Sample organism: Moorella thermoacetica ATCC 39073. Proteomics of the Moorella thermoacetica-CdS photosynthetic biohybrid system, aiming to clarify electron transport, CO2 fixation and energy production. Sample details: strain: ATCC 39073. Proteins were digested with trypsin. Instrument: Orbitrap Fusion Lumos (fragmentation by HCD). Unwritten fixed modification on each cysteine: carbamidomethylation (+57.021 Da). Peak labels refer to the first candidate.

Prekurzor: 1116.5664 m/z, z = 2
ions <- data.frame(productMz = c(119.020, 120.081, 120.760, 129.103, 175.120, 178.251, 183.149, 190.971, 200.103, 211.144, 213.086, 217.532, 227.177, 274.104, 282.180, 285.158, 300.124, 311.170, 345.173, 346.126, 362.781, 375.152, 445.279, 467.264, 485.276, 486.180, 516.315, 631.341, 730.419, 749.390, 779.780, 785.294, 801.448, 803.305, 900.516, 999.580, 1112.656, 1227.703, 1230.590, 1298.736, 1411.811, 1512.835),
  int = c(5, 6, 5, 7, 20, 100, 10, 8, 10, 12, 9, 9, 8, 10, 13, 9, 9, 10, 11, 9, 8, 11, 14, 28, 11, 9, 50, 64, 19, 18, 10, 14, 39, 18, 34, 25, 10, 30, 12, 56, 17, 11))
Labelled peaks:
y4: 445.28
y5: 516.32
y6: 631.34
y7: 730.42
y8: 801.45
y9: 900.52
y10: 999.58
y11: 1112.66
y12: 1227.70
y13: 1298.74
y14: 1411.81
b3: 274.10
b4: 375.15
y1-H2O: 129.10
b5-H2O: 486.18
b8-H2O: 803.31
internal TED: 346.13
Proposed peptide: SGETEDTTIADIVVAVN(+0.98)AGQIK (confidence 0.99)
Modifications: deamidation on N17
Formula: C94H158N24O38
Monoisotopic mass: 2231.1169 Da
Mass error: +0.6 ppm
Explained intensity: 54%
Bond coverage: 13 of 21
Measured neutral mass: 2231.118 Da